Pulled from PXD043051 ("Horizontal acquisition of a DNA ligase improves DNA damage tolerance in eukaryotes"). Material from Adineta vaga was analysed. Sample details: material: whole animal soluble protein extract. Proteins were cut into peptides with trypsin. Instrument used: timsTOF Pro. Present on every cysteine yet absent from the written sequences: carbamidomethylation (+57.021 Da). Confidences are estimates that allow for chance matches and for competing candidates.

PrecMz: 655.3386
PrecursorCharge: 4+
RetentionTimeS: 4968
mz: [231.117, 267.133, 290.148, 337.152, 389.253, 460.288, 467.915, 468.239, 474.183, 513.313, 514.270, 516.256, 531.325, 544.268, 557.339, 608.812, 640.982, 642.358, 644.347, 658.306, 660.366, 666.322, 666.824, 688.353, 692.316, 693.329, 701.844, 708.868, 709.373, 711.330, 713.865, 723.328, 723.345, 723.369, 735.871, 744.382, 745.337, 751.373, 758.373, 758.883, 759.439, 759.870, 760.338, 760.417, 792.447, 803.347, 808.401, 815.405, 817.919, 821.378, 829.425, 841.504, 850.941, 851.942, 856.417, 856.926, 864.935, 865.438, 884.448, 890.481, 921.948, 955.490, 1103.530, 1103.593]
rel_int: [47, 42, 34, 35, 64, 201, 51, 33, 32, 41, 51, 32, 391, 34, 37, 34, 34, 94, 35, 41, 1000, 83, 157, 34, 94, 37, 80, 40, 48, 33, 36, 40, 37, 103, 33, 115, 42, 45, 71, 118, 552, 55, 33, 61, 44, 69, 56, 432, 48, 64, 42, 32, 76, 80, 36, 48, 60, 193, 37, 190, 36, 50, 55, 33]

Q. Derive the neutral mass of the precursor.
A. 2617.325 Da, where the mass equals 4 times (m/z − 1.00728).

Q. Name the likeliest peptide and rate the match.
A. {"IEDSKDDKTALDLANVMVEAATLR": 0.99}

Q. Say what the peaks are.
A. 231.117 (internal VM), 389.253 (y3), 460.288 (y4), 513.313 (y5-H2O), 531.325 (y5), 608.812 (b11^2+), 642.358 (y6-H2O), 660.366 (y6), 666.322 (b12^2+), 713.865 (b13-H2O^2+), 758.373 (b14^2+), 759.439 (y7), 803.347 (b7), 815.405 (b15^2+), 856.417 (b16-NH3^2+), 856.926 (b16-NH3^2+ isotope), 864.935 (b16^2+), 890.481 (y8), 921.948 (b17-NH3^2+), 1103.530 (b10), 1103.593 (y10)

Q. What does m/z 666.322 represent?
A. m/z 666.322 is b12^2+: the first 12 residues (IEDSKDDKTALD), charge 2+.